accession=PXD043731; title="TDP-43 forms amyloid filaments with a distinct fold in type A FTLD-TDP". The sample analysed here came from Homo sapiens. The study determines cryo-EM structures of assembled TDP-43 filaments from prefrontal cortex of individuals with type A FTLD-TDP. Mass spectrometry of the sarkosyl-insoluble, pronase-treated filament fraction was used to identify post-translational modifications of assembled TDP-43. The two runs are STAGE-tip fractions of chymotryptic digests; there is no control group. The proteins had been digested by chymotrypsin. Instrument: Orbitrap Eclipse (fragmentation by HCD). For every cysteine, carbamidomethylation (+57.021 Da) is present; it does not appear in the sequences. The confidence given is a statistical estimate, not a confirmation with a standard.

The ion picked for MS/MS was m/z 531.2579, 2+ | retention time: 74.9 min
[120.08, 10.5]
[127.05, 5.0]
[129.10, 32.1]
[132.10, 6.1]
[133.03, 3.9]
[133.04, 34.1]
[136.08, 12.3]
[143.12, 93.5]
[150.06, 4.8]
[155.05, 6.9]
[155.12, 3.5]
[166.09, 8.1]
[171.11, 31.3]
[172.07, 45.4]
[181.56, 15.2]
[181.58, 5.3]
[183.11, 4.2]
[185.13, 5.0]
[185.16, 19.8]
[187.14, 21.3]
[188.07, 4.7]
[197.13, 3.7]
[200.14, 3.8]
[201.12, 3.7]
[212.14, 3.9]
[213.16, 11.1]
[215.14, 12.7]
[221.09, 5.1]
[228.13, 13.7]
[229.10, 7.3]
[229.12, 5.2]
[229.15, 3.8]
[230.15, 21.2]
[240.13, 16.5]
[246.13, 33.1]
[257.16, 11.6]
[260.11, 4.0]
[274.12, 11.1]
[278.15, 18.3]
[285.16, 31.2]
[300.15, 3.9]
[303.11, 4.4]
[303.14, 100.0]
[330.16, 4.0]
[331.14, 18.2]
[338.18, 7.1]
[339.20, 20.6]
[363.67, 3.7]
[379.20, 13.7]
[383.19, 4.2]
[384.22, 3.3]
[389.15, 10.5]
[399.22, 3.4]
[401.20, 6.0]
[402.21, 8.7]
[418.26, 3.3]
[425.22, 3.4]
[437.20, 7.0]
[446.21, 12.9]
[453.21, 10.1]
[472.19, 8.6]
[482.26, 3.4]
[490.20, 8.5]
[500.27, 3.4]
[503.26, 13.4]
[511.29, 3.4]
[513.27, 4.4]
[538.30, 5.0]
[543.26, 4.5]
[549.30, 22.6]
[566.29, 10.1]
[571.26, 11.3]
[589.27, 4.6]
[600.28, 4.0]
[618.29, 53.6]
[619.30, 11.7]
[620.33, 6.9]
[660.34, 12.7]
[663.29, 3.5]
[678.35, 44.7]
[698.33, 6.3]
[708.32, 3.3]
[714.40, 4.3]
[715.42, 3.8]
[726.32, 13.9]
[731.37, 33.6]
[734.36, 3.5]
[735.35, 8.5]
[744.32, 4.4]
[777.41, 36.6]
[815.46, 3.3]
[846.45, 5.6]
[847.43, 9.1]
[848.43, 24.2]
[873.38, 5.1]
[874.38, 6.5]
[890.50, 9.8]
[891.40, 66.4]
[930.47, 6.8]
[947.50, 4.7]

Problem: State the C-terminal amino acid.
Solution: F = phenylalanine.

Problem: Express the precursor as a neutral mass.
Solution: Take the m/z, subtract 1.00728, multiply what remains by 2, and you get 1060.501 Da.

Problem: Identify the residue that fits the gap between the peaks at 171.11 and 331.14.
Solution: For a gap of 160.03, the match is cysteine (C) with carbamidomethylation, with residue mass 160.03.

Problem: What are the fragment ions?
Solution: y1 +F = 166.09, y2 +H = 303.14, y3 +V = 402.21, y4 +T = 503.26, y5 +D = 618.29, y6 +L = 731.37, y7 +C = 891.40, y7 2+ = 446.21, b2 +AV = 171.11, b3 +C = 331.14, y5-H2O = 600.28, y7-H2O 2+ = 437.20, a2 = 143.12, int LDT = 330.16, int TVH = 338.18, int CLD = 389.15, int DTVH = 453.21, int CLDT = 490.20, imm(F) = 120.08, imm(C(cam)) = 133.04

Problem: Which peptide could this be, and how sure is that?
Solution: AVCLDTVHF
Confidence: firm

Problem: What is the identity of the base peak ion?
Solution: The peak at m/z 303.14 is y2: the last 2 residues (HF), charge 1+.